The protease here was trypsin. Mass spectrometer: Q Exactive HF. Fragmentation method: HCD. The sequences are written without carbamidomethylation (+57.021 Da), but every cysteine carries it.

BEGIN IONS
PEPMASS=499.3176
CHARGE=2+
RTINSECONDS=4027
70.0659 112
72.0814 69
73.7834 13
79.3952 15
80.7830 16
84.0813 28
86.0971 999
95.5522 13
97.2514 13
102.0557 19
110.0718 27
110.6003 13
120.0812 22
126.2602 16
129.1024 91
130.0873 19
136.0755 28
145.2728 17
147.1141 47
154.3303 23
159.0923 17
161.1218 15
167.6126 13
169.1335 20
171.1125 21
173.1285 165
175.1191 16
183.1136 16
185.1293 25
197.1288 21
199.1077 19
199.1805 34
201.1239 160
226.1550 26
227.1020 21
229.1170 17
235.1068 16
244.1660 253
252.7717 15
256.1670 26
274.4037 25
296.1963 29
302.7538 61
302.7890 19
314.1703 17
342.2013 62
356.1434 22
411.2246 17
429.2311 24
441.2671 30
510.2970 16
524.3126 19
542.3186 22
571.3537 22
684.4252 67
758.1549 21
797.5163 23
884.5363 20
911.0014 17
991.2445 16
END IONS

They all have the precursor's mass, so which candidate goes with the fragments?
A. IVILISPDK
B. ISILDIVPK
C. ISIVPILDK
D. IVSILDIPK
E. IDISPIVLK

Answer B: ISILDIVPK. The b and y ion matches total 2 for A, 8 for B, 5 for C, 3 for D and 5 for E.

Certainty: confident
Ion assignments:
- y1, 147.1141
- y2, 244.1660
- y5, 571.3537
- y6, 684.4252
- y7, 797.5163
- y8, 884.5363
- b2, 201.1239
- b5, 542.3186
- y1-18, 129.1024
- y1-17, 130.0873
- y2-18, 226.1550
- b2-18, 183.1136
- b3-18, 296.1963
- b5-18, 524.3126
- a2, 173.1285
- int(VP-28), 169.1335
- int(VP), 197.1288
- int(LD), 229.1170
- int(ILD), 342.2013
- immonium P, 70.0659
- immonium V, 72.0814
- immonium K-17, 84.0813
- immonium L/I, 86.0971